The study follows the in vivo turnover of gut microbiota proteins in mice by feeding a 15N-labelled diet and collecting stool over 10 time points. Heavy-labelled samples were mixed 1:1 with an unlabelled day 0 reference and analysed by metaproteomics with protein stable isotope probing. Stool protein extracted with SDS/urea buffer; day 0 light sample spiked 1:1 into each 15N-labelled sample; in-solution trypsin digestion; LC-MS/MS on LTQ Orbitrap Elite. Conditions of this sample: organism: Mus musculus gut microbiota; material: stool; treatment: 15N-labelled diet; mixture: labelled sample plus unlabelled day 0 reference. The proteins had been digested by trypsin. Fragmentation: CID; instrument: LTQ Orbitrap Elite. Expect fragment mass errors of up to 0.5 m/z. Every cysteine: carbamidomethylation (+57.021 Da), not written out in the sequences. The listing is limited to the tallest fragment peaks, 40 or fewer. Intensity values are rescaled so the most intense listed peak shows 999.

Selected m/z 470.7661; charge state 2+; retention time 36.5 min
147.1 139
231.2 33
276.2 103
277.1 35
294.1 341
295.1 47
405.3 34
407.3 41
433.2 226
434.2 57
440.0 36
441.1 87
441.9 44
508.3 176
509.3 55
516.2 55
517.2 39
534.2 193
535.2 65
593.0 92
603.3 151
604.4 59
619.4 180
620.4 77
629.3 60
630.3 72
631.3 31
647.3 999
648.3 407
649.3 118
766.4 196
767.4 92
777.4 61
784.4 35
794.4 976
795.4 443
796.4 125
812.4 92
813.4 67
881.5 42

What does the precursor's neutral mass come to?
The m/z less the proton mass (1.00728), all multiplied by 2, is 939.518 Da.

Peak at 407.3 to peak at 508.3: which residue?
The spacing comes out at 101.0. That corresponds to threonine (T), residue mass 101.0.

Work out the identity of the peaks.
147.1 -> y1 +K | 294.1 -> y2 +F | 407.3 -> y3 +L | 508.3 -> y4 +T | 784.4 -> y6 +FE | 433.2 -> b3 +RFE | 534.2 -> b4 +T | 647.3 -> b5 +L | 794.4 -> b6 +F | 516.2 -> b4-H2O | 629.3 -> b5-H2O | 630.3 -> b5-NH3 | 777.4 -> b6-NH3 | 405.3 -> a3 | 276.2 -> a2 or y2-H2O | 619.4 -> y5-H2O or a5 | 766.4 -> y6-H2O or a6 | 434.2 -> b3 iso1 | 509.3 -> y4 iso1 | 535.2 -> b4 iso1 | 631.3 -> b5-NH3 iso1 | 648.3 -> b5 iso1 | 795.4 -> b6 iso1

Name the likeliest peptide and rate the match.
RFETLFK
Probability correct: 99%

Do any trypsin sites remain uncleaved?
1 found, after R1.

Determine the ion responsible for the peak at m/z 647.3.
At m/z 647.3: b5, corresponding to the first 5 residues (RFETL), charge 1+.